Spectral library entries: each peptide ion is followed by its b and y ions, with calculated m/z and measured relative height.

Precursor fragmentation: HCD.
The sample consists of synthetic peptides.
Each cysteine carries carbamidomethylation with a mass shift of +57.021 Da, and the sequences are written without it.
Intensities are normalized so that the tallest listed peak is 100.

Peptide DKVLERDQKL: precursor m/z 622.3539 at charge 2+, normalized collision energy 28
244.129=29 b2;
260.197=14 y2;
343.198=22 b3;
388.255=23 y3;
456.282=5 b4;
492.759=5 b8(2+);
500.793=9 y8(2+);
556.807=100 b9(2+);
564.840=39 y9(2+);
585.324=5 b5;
659.383=14 y5;
741.425=8 b6;
788.426=24 y6;
856.452=62 b7;
901.510=73 y7;
984.511=16 b8;
1000.579=59 y8

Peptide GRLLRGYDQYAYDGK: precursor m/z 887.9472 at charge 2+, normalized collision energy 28
147.113=1 y1;
204.134=4 y2;
214.130=1 b2;
319.161=3 y3;
466.259=5 b8(2+);
482.225=2 y4;
530.288=1 b9(2+);
553.262=2 y5;
596.399=2 b5;
611.820=1 b10(2+);
647.339=3 b11(2+);
716.325=1 y6;
728.870=4 b12(2+);
786.384=100 b13(2+);
814.894=4 b14(2+);
816.484=1 b7;
844.384=14 y7;
931.511=17 b8;
1179.495=2 y10;
1293.670=1 b11;
1561.765=1 y13

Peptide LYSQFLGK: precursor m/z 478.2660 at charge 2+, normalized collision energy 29
147.113=2 y1;
204.134=10 y2;
277.155=13 b2;
317.218=12 y3;
340.192=1 y6(2+);
421.724=2 y7(2+);
464.287=12 y4;
592.345=5 y5;
639.314=2 b5;
679.377=100 y6;
842.441=35 y7

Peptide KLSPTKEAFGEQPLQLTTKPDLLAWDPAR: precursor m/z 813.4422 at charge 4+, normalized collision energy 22
175.119=3 y1;
242.186=16 b2;
322.661=7 y5(2+);
329.218=15 b3;
343.209=69 y3;
358.180=5 y6(2+);
414.722=4 y7(2+);
428.250=3 b8(2+);
458.236=15 y4;
501.785=9 b9(2+);
527.319=3 b5;
577.304=12 y10(2+);
594.817=20 b11(2+);
641.351=6 y11(2+);
644.315=33 y5;
645.695=48 y17(3+);
658.846=100 b12(2+);
688.381=10 y18(3+);
691.875=4 y12(2+);
707.372=9 b13(2+);
715.352=25 y6;
731.395=2 y19(3+);
742.399=26 y13(2+);
750.402=6 y20(3+);
763.914=30 b14(2+);
770.750=12 b21(3+);
798.941=26 y14(2+);
808.444=12 b22(3+);
823.104=3 y22(3+);
827.944=27 b15(2+);
828.436=34 y7;
846.139=19 b23(3+);
855.493=5 b8;
862.970=39 y15(2+);
869.818=24 b24(3+);
884.486=19 b16(2+);
919.512=8 y16(2+);
931.844=5 b25(3+);
935.009=7 b17(2+);
941.520=5 y8;
942.499=3 y25(3+);
968.039=91 y17(2+);
970.187=25 b26(3+);
974.850=9 y26(3+);
985.533=10 b18(2+);
1002.538=4 b27(3+);
1002.562=4 b9;
1003.861=24 y27(3+);
1032.068=9 y18(2+);
1041.556=28 y28(3+);
1049.581=4 b19(2+);
1125.100=9 y20(2+);
1153.600=14 y10;
1188.626=7 b11;
1212.163=4 b22(2+);
1268.705=4 b23(2+);
1316.684=16 b12